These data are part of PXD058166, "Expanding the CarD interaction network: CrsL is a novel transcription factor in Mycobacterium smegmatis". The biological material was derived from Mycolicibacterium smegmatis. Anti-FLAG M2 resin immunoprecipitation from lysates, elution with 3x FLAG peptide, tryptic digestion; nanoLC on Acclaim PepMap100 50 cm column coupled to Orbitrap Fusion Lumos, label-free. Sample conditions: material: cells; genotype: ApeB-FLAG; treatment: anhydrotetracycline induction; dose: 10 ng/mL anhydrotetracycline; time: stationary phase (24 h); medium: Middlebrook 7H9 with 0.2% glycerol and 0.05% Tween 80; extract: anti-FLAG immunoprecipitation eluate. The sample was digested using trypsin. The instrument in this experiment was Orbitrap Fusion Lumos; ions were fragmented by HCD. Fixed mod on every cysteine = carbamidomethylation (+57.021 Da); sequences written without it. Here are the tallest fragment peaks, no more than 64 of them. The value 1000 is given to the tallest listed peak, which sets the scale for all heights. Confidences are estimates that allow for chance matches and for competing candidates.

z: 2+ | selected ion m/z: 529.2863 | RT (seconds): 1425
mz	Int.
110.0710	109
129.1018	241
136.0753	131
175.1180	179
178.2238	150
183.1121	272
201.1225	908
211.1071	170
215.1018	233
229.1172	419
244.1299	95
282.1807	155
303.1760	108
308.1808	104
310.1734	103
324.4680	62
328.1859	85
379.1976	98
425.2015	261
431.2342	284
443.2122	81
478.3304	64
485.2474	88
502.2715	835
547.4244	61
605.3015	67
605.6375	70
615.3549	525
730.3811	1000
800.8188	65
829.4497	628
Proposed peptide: EVVDLAQQR - firm
Modifications: none
Formula: C44H76N14O16
Theoretical neutral mass: 1056.5564 Da
Share of listed intensity explained: 79%
Bonds covered: 7 of 8
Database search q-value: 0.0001
From protein: CBS domain protein (MSMEG_4495, A0R0S9)
Labelled peaks: y1 at 175.1180, a2 at 201.1225, b2-18 at 211.1071, int. VD at 215.1018, b2 at 229.1172, y2 at 303.1760, y5^2 at 308.1808, b3-18 at 310.1734, b3 at 328.1859, b4-18 at 425.2015, y3 at 431.2342, b4 at 443.2122, y4-17 at 485.2474, y4 at 502.2715, y5 at 615.3549, y6 at 730.3811, y7 at 829.4497